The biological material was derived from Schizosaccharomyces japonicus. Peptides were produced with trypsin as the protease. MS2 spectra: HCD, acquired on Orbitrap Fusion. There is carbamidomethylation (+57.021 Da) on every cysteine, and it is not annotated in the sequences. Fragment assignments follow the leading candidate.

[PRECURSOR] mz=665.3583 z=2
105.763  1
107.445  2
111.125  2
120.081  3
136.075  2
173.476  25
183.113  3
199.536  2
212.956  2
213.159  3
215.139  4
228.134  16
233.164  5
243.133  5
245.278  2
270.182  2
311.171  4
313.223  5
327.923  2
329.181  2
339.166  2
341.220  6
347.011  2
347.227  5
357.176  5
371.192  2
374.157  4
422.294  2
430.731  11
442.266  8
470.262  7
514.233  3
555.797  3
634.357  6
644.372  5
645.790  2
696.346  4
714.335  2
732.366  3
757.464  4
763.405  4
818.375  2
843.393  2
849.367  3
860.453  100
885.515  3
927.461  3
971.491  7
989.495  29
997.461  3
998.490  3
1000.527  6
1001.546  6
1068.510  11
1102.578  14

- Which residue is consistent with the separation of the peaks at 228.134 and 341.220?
  Peak-to-peak difference 113.086; matches leucine or isoleucine (L/I), residue mass 113.084.

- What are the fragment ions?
  347.227: y3 +SIK; 634.357: y6 +GMV; 763.405: y7 +E; 860.453: y8 +P; 430.731: y8++; 989.495: y9 +E; 1102.578: y10 +L; 228.134: b3 +AGV; 341.220: b4 +L; 470.262: b5 +E; 696.346: b7 +PE; 971.491: y9-H2O; 313.223: a4; 442.266: a5; 213.159: internal VL; 215.139: internal LE-CO; 243.133: internal LE; 270.182: internal GVL; 514.233: internal PEGMV

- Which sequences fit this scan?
  1. AGVLEPEGMVSIK 99%

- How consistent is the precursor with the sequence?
  Calculated m/z 665.3578 implies an error of +0.8 ppm.

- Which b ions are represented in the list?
  b3, b4, b5 and b7.

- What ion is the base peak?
  Ion y8 is the peak at m/z 860.453: the last 8 residues (PEGMVSIK), charge 1+.

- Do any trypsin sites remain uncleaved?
  Count: 0.